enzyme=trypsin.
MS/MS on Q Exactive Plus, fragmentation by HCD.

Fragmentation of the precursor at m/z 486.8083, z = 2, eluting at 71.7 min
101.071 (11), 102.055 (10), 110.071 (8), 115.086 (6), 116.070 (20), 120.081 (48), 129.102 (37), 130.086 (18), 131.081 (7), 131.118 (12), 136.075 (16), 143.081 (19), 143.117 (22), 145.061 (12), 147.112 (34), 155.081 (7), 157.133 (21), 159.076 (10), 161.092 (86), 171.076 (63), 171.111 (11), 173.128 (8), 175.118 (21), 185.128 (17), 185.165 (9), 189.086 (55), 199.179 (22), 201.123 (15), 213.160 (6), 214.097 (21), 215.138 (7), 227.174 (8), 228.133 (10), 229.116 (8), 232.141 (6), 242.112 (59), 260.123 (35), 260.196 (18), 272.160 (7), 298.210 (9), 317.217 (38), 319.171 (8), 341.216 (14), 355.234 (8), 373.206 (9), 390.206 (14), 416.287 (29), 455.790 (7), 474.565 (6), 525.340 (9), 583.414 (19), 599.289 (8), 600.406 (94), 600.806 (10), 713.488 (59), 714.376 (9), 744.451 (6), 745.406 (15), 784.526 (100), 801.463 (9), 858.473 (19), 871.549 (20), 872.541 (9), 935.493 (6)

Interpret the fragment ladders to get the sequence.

A precursor at m/z 486.8083 with charge 2+ means a neutral mass of 971.602 Da.

Reading the y ions from the C-terminus, with water plus a proton (19.018) as the start:
y1 147.112: +128.094 = K
y2 260.196: +113.084 = L/I
y3 317.217: +57.021 = G
y4 416.287: +99.070 = V
y6 600.406: +184.119 = a gap that could be A + L/I
y7 713.488: +113.082 = L/I
y8 784.526: +71.038 = A
Gap from the last y ion to MH+: 188.08 = a gap that could be S + T

b series, reading in from the N-terminus, initial value a proton (1.007):
b2 189.086: +188.079 = a gap that could be G + M, or S + T
b3 260.123: +71.037 = A
b4 373.206: +113.083 = L/I

That gives <gap 188.079>AL<gap 184.119>VGLK; these steps do not settle the rest. Read L as L or I.

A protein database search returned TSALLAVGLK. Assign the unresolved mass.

The gap of 188.079 is TS, calculated 188.080.
The gap of 184.119 is LA, calculated 184.121.
Total: 971.602 Da calculated, 971.602 Da from the precursor.

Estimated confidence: 99%
Identified fragments: 129.10 = y(1)-H2O, 130.09 = y(1)-NH3, 131.08 = SA-CO internal, 143.12 = AV-CO internal, 147.11 = y(1), 157.13 = AL-CO internal, 159.08 = SA internal, 161.09 = a(2), 171.08 = b(2)-H2O, 171.11 = AV internal, 185.13 = AL internal, 189.09 = b(2), 199.18 = LL-CO internal, 227.17 = LL internal, 228.13 = AVG internal, 242.11 = b(3)-H2O, 260.12 = b(3), 260.20 = y(2), 272.16 = SAL internal, 298.21 = ALL internal, 317.22 = y(3), 341.22 = LAVG internal, 373.21 = b(4), 416.29 = y(4), 600.41 = y(6), 713.49 = y(7), 784.53 = y(8)